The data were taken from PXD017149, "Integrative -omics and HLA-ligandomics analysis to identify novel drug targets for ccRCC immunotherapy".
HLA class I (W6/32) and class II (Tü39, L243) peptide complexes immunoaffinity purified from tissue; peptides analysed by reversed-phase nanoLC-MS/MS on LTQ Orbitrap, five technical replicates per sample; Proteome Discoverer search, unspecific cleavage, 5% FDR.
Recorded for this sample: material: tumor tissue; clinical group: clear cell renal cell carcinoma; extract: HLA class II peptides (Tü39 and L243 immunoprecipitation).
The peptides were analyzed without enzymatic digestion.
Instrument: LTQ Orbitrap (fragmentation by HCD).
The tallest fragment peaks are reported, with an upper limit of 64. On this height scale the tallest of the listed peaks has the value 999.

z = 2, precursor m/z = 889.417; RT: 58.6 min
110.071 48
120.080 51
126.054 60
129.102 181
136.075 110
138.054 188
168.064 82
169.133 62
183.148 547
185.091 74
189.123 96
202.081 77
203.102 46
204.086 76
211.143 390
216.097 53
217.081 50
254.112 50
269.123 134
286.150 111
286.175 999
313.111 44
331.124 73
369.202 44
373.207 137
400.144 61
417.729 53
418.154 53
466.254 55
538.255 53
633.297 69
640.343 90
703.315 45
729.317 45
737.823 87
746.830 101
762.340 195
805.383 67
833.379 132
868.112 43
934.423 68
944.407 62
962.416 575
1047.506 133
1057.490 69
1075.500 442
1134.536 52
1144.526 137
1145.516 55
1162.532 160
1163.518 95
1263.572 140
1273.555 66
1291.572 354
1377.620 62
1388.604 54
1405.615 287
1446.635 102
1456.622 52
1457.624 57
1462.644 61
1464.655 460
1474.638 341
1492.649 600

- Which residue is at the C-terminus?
  Glycine, G.

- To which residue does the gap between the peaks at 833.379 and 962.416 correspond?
  With a residue mass of 129.043, glutamate (E) matches the gap of 129.037.

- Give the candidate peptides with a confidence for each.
  ERPSYEAELSENSPIG
Estimated confidence: 99%
Could also be: nothing close

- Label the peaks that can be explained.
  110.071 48 n/a
120.080 51 n/a
126.054 60 n/a
129.102 181 n/a
136.075 110 immonium Y
138.054 188 n/a
168.064 82 n/a
169.133 62 n/a
183.148 547 internal PI-CO
185.091 74 internal PS
189.123 96 y2
202.081 77 internal NS
203.102 46 n/a
204.086 76 n/a
211.143 390 internal PI
216.097 53 n/a
217.081 50 internal SE
254.112 50 n/a
269.123 134 b2-NH3
286.150 111 b2
286.175 999 y3
313.111 44 internal SEN-H2O
331.124 73 internal SEN
369.202 44 n/a
373.207 137 y4
400.144 61 n/a
417.729 53 n/a
418.154 53 internal SENS
466.254 55 n/a
538.255 53 b9^2
633.297 69 b5
640.343 90 n/a
703.315 45 n/a
729.317 45 n/a
737.823 87 b13-H2O^2
746.830 101 b13^2
762.340 195 b6
805.383 67 a7
833.379 132 b7
868.112 43 n/a
934.423 68 a8
944.407 62 b8-H2O
962.416 575 b8
1047.506 133 a9
1057.490 69 b9-H2O
1075.500 442 b9
1134.536 52 a10
1144.526 137 b10-H2O
1145.516 55 n/a
1162.532 160 b10
1163.518 95 n/a
1263.572 140 a11
1273.555 66 b11-H2O
1291.572 354 b11
1377.620 62 y13-H2O
1388.604 54 n/a
1405.615 287 b12
1446.635 102 n/a
1456.622 52 n/a
1457.624 57 n/a
1462.644 61 n/a
1464.655 460 a13
1474.638 341 b13-H2O
1492.649 600 b13

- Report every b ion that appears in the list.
  b2, b5, b6, b7, b8, b9, b10, b11, b12 and b13.

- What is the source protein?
  Protocadherin-1 (PCDH1, Q08174), residues 281 to 296.

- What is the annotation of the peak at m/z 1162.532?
  m/z 1162.532 is identified as b10, representing the first 10 residues (ERPSYEAELS), charge 1+.

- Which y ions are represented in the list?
  y2, y3 and y4.